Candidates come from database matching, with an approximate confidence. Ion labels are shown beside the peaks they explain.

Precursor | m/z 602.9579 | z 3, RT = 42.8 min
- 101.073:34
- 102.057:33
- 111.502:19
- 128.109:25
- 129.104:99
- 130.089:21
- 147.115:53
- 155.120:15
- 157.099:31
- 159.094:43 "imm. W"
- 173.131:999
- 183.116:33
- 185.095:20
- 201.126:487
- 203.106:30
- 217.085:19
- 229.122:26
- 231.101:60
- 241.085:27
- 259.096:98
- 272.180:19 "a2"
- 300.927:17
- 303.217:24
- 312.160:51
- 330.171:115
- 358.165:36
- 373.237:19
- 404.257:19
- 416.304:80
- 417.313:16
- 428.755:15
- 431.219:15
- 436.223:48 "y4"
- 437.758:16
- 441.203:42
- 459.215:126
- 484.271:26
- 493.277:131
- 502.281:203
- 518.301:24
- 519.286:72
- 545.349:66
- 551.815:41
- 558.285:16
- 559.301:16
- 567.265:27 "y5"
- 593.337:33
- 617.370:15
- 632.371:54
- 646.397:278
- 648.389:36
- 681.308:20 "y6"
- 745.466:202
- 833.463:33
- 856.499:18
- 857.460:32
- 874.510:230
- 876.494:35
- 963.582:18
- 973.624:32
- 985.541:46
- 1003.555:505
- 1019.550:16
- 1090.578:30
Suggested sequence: WIKPEDLDENMSSSR [weak, 60%]

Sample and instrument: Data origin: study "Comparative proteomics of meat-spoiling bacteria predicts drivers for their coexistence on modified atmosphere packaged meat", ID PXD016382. Sample details: material: bacterial cells; medium: meat simulation medium; time: exponential growth phase. Cleaved with trypsin. The peptide ions were fragmented by HCD; the mass spectrometer was Q Exactive HF-X.